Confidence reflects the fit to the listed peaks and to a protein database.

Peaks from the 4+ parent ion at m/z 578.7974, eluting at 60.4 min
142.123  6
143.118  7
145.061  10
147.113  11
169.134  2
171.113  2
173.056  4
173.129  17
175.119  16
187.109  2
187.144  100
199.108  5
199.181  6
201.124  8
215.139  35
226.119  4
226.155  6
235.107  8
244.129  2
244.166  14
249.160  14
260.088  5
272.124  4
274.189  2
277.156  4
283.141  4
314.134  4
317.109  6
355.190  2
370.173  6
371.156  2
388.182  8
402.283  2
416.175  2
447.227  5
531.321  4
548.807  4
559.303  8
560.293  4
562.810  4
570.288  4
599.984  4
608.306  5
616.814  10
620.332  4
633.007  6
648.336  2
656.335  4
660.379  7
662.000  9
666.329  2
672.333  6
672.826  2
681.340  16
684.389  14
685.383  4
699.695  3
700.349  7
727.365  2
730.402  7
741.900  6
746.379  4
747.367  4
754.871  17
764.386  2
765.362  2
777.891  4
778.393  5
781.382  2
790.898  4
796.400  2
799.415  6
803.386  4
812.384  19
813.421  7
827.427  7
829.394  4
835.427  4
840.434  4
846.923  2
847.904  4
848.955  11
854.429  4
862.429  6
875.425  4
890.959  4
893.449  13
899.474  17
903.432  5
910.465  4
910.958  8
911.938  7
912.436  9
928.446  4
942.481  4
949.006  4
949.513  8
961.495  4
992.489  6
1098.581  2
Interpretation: SGDGVVTVDDLRGVYNGRAHPK
Confidence in the match: 99%
Modified residues: none
Calculated monoisotopic mass: 2311.1669 Da
Precursor mass error: -2.8 ppm
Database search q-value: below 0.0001
Order taken from the database: S1-G2, L11-R12, G13-H20
Peak assignments:
b2: 145.06
y1: 147.11
y2-H2O: 226.16
y2: 244.17
b3: 260.09
int(DGV): 272.12
b4: 317.11
a5: 388.18
b5: 416.18
y16^3: 599.98
y17^3: 633.01
y12^2: 684.39
y13^2: 741.90
y14-NH3^2: 790.90
y14^2: 799.42
b9-H2O: 812.38
y15-NH3^2: 840.43
y15^2: 848.96
y16-NH3^2: 890.96
y16^2: 899.47
y17^2: 949.01
y17^2+i: 949.51
y10: 1098.58

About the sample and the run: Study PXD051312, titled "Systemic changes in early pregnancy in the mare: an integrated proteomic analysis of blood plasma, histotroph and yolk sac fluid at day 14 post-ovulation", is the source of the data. The sample analysed here came from Equus caballus. The protein sample was treated with trypsin for digestion. Ions fragmented via HCD.